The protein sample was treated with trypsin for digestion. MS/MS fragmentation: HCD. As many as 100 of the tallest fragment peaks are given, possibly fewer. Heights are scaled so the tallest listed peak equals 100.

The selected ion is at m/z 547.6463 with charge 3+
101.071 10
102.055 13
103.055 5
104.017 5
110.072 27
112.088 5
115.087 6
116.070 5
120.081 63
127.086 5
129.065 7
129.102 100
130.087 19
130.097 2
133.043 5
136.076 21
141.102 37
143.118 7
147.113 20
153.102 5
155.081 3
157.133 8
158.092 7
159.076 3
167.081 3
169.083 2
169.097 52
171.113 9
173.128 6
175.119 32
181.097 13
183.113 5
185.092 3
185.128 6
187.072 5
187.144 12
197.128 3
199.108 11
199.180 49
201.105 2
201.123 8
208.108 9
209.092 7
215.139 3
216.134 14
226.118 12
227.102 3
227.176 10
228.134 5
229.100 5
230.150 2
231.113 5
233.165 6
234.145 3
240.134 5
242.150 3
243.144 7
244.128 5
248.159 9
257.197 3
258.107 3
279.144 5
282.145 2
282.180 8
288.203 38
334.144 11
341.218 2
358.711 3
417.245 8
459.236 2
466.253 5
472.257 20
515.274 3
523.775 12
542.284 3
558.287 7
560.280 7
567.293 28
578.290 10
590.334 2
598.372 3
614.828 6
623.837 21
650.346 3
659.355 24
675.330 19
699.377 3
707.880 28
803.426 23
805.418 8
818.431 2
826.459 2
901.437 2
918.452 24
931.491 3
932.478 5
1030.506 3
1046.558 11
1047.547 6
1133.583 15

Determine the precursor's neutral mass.
Applying (m/z − 1.00728) × 3 yields 1639.917 Da.

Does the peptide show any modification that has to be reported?
No modification to report.

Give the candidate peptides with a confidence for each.
ILPALSKDKEEEIR (confidence 99%)

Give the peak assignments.
102.06: imm E, 112.09: imm R-NH3, 158.09: y(1)-NH3, 175.12: y(1), 199.18: a(2), 227.18: b(2), 282.18: internal LPA, 288.20: y(2), 417.25: y(3), 472.26: y(12)^3, 523.78: y(8)^2, 558.29: y(9)-H2O^2, 567.29: y(9)^2, 614.83: y(10)-H2O^2, 623.84: y(10)^2, 650.35: y(11)-H2O^2, 659.36: y(11)^2, 675.33: y(5), 707.88: y(12)^2, 803.43: y(6), 901.44: y(7)-NH3, 918.45: y(7), 1046.56: y(8), 1133.58: y(9)